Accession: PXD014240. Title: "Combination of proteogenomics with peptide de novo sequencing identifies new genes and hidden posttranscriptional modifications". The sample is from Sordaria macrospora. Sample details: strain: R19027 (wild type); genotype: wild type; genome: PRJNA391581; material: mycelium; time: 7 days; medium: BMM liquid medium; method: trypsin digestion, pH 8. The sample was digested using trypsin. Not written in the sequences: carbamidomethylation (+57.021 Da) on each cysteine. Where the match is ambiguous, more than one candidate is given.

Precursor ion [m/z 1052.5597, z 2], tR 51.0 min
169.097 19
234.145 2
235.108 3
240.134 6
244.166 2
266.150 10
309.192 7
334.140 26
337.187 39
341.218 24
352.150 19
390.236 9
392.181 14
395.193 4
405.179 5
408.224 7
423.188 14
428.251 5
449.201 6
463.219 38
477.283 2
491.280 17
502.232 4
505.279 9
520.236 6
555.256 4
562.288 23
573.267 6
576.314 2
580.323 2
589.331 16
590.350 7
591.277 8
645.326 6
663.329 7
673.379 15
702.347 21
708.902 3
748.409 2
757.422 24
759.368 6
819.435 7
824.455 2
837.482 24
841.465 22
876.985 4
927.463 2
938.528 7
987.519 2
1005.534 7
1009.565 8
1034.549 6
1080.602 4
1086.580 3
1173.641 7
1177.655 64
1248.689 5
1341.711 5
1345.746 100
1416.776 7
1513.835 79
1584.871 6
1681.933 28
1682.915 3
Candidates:
1. STYAPAPAPAPAATPLQASPPK [0.99]
Calculated monoisotopic mass: 2103.1001 Da
Precursor error: +2.3 ppm
Protein match: RSC complex subunit Rsc7 (SMACR_02795, A0A8S9A1W3)
Order not shown by the fragments: S1-Y3, P15-A18, P21-K22
Assigned peaks: y2 244.166; y3 341.218; y4 428.251; y8 837.482; y9 938.528; y10 1009.565; y11 1080.602; y12 1177.655; y12++ 589.331; y13 1248.689; y14 1345.746; y14++ 673.379; y15 1416.776; y15++ 708.902; y16 1513.835; y16++ 757.422; y17 1584.871; y18 1681.933; y18++ 841.465; y19++ 876.985; b3 352.150; b4 423.188; b5 520.236; b6 591.277; b8 759.368; b10 927.463; y12-H2O++ 580.323; y16-H2O++ 748.409; b3-H2O 334.140; b4-H2O 405.179; b5-H2O 502.232; b6-H2O 573.267; a4 395.193; int. AP 169.097; int. YA 235.108; int. APA 240.134; int. PAP 266.150; int. APAP 337.187; int. PAPAA 408.224; int. PAPAPA 505.279